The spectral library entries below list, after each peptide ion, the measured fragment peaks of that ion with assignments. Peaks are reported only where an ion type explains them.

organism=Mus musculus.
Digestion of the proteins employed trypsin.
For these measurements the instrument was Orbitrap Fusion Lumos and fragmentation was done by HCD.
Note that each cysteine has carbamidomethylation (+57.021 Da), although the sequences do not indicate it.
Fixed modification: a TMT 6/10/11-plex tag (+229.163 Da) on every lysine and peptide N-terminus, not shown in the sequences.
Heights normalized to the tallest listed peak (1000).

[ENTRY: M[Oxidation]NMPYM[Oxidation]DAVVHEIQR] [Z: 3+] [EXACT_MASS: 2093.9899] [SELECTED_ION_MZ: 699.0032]
- 136.08, 55 Y immonium
- 175.12, 180 y1
- 230.17, 197 intact tag
- 233.13, 177 internal-PY-CO
- 237.13, 107 internal-VH
- 239.11, 53 internal-HE-CO
- 261.12, 55 internal-PY
- 263.07, 119 internal-M[Oxidation]D
- 267.11, 131 internal-HE
- 286.15, 84 y2-NH3
- 303.18, 87 y2
- 334.11, 60 internal-M[Oxidation]DA
- 341.69, 327 y5^2+
- 362.18, 67 internal-HEI-H2O
- 366.18, 130 internal-VHE
- 377.21, 74 b1
- 380.19, 53 internal-HEI
- 408.16, 76 internal-PYM[Oxidation]
- 416.26, 215 y3
- 427.25, 234 b2-CH4SO
- 440.75, 51 y7^2+
- 479.26, 57 internal-VHEI
- 491.25, 635 b2
- 508.25, 56 internal-HEIQ
- 523.19, 363 internal-PYM[Oxidation]D
- 545.30, 440 y4
- 558.29, 603 b3-CH4SO
- 594.29, 191 a3
- 622.29, 1000 b3
- 665.34, 101 y5-NH3
- 682.36, 964 y5
- 764.40, 83 y6-NH3
- 781.43, 923 y6
- 818.41, 316 b5-CH4SO
- 854.41, 127 a5
- 880.50, 507 y7
- 882.40, 323 b5
- 951.54, 378 y8
- 1066.56, 388 y9
- 1080.47, 169 b7-CH4SO
- 1144.47, 54 b7
- 1149.60, 290 y10-CH4SO
- 1151.51, 111 b8-CH4SO
- 1250.58, 54 b9-CH4SO
- 1312.66, 150 y11-CH4SO
- 1409.72, 152 y12-CH4SO
Match confidence: 99%